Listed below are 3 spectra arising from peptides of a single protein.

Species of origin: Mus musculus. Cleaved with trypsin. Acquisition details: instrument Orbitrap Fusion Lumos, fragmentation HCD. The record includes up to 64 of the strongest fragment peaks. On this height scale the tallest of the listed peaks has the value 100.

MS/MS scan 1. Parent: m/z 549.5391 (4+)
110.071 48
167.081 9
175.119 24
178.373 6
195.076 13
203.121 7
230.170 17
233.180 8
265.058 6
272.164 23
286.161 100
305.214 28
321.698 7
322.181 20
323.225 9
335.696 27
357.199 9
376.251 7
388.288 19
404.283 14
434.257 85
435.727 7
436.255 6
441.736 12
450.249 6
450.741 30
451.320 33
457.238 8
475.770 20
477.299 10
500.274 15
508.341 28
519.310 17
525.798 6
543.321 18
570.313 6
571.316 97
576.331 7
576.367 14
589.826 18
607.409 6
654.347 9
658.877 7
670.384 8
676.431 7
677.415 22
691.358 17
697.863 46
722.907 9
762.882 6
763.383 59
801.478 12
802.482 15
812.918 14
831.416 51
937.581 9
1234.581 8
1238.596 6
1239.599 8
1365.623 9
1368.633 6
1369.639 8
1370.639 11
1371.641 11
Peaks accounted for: 175.119 = y1, 475.770 = y5^2, 589.826 = y7^2, 654.347 = y8^2, 697.863 = y9^2, 763.383 = y10^2, 812.918 = y11^2, 434.257 = b1, 571.316 = b2, 286.161 = b2^2, 670.384 = b3, 335.696 = b3^2, 435.727 = b5-H2O^2, 543.321 = a2, 110.071 = imm(H), 305.214 = whole tag
Candidate: [TMTpro]-EHVMSEIDNNK[TMTpro]DR (0.99)

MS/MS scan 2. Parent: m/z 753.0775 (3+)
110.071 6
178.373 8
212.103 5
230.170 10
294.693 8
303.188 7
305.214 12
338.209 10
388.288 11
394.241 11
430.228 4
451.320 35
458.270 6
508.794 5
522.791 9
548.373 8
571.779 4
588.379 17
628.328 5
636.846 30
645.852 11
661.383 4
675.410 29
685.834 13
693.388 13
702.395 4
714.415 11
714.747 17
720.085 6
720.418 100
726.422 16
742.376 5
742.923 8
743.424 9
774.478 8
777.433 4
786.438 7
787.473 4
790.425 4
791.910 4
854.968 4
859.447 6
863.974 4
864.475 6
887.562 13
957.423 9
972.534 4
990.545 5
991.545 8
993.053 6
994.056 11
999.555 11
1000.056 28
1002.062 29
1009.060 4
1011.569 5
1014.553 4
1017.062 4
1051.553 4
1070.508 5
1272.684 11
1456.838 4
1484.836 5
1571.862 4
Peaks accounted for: 451.320 = y1, 588.379 = y2, 294.693 = y2^2, 675.410 = y3, 338.209 = y3^2, 774.478 = y4, 887.562 = y5, 303.188 = b3^2, 571.779 = b7^2, 628.328 = b8^2, 685.834 = b9^2, 742.376 = b10^2, 791.910 = b11^2, 787.473 = b5-H3PO4, 394.241 = b5-H3PO4^2, 458.270 = b6-H3PO4^2, 522.791 = b7-H3PO4^2, 1272.684 = b9-H3PO4, 636.846 = b9-H3PO4^2, 693.388 = b10-H3PO4^2, 1484.836 = b11-H3PO4, 742.923 = b11-H3PO4^2, 1571.862 = b12-H3PO4, 786.438 = b12-H3PO4^2, 854.968 = b13-H3PO4^2, 720.418 = prec-H3PO4^3, 110.071 = imm(H), 305.214 = whole tag, 743.424 = b11-H3PO4^2 iso1
Candidate: [TMTpro]-SGRLS[Phospho]QELDLVSHK[TMTpro] (0.90); or [TMTpro]-S[Phospho]GRLSQELDLVSHK[TMTpro] (0.10)
Same sequence; the site is what is uncertain.

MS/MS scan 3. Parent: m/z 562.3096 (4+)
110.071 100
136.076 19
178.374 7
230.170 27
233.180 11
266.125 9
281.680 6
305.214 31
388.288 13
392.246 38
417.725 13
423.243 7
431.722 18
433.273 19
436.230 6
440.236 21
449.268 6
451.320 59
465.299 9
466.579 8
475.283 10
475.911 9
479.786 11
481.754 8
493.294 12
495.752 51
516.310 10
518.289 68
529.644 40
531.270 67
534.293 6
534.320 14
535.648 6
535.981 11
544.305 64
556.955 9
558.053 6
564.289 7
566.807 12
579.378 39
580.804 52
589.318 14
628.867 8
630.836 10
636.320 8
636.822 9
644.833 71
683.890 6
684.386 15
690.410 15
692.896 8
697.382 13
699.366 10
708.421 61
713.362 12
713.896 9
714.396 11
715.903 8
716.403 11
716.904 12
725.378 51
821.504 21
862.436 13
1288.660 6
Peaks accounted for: 451.320 = y1, 579.378 = y2, 708.421 = y3, 821.504 = y4, 479.786 = y5^2, 628.867 = y8^2, 692.896 = y9^2, 433.273 = b1, 725.378 = b3, 862.436 = b4, 431.722 = b4^2, 495.752 = b5^2, 531.270 = b6^2, 580.804 = b7^2, 1288.660 = b8, 644.833 = b8^2, 713.362 = b9^2, 475.911 = b9^3, 281.680 = y2-NH3^2, 690.410 = y3-H2O, 683.890 = y9-H2O^2, 684.386 = y9-NH3^2, 544.305 = b2-H2O, 636.320 = b8-NH3^2, 534.320 = a2, 697.382 = a3, 558.053 = prec-NH3^4, 266.125 = int HQ, 436.230 = int HQAV, 110.071 = imm(H), 136.076 = imm(Y), 305.214 = whole tag, 636.822 = b8-NH3^2 iso1
Candidate: [TMTpro]-QEYHQAVQHLEQK[TMTpro] (0.99)

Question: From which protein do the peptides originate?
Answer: Nucleobindin-2 (Nucb2, P81117).

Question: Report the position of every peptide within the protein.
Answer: SGRLSQELDLVSHK (85-98), EHVMSEIDNNKDR (299-311), QEYHQAVQHLEQK (387-399).

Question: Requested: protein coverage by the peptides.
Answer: Coverage by residue: 40 of 420 (10%).